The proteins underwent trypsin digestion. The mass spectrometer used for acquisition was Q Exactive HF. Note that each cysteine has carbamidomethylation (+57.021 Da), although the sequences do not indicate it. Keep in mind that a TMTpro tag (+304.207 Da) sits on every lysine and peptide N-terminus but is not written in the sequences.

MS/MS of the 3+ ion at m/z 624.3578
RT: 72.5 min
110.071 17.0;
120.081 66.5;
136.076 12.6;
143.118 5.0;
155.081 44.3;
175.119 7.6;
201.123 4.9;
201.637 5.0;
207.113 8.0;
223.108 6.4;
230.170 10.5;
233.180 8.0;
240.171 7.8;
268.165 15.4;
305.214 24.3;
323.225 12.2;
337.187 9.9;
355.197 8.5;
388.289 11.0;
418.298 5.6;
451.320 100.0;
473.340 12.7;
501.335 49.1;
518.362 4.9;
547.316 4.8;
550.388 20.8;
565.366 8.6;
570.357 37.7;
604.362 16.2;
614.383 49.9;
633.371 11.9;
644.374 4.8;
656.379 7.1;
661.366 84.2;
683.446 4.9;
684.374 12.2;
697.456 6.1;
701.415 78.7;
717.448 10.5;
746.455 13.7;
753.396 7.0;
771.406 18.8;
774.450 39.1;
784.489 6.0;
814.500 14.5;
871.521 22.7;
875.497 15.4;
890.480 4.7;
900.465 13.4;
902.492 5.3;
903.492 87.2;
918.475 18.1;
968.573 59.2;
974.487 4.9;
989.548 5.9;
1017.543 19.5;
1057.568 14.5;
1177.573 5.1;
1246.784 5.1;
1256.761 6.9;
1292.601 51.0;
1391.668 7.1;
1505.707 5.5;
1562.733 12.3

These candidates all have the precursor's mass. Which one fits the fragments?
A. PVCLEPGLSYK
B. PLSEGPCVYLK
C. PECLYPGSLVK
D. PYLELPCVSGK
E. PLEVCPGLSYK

Answer: A
Compare the matched b and y ions: 11 for A, 1 for B, 2 for C, 1 for D and 8 for E.

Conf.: almost certain
Matched peaks: imm. Y at 136.076, int(PG) at 155.081, int(LS) at 201.123, int(PGL) at 268.165, tag ion at 305.214, int(PGLS) at 355.197, y1+ at 451.320, a2+ at 473.340, b2+ at 501.335, y2+ at 614.383, a3+ at 633.371, b3+ at 661.366, y3+ at 701.415, a4+ at 746.455, b4+ at 774.450, y4+ at 814.500, y5+ at 871.521, a5+ at 875.497, b5+ at 903.492, y6+ at 968.573, b7+ at 1057.568